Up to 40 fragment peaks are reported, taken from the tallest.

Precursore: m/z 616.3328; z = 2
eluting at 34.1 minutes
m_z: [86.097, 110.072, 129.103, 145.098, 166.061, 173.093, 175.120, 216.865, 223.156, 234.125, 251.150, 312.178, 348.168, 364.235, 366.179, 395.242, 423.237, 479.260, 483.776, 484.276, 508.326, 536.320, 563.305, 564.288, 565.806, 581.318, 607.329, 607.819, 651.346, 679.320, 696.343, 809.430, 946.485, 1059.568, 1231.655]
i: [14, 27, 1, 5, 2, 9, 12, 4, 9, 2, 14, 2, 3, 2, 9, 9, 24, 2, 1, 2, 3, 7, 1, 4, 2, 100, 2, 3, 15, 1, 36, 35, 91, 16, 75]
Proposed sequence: TAIHIDPATHR
Probability correct: 0.99
Mods: none | Formula: C53H86N18O16 | Calculated mass: 1230.6469 Da | Explained intensity: 97% | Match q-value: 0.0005 | From protein: Fatty acid synthase (FASN, P49327) | Position in protein: 1053-1063 | Organism: Homo sapiens | Observed mass: 1230.651 Da | Order not fixed by the main ion series: P7-T9
Labelled peaks: 86.097 L/I immonium, 110.072 H immonium, 145.098 a2, 173.093 b2, 175.120 y1, 223.156 internal-IH-CO, 251.150 internal-IH, 312.178 y2, 364.235 internal-IHI, 366.179 internal-HID, 395.242 a4, 423.237 b4, 479.260 internal-IHID, 508.326 a5, 536.320 b5, 563.305 y5-H2O, 564.288 y5-NH3, 565.806 y10++, 581.318 y5, 607.329 precursor-H2O++, 607.819 precursor-NH3++, 651.346 b6, 679.320 y6-NH3, 696.343 y6, 809.430 y7, 946.485 y8, 1059.568 y9, 1231.655 precursor

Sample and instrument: Organism(s): Homo sapiens. The sample: extract: MHC class I immunoprecipitated peptides. Protease treatment was omitted before the peptides were measured. What were the spectra measured on? orbitrap.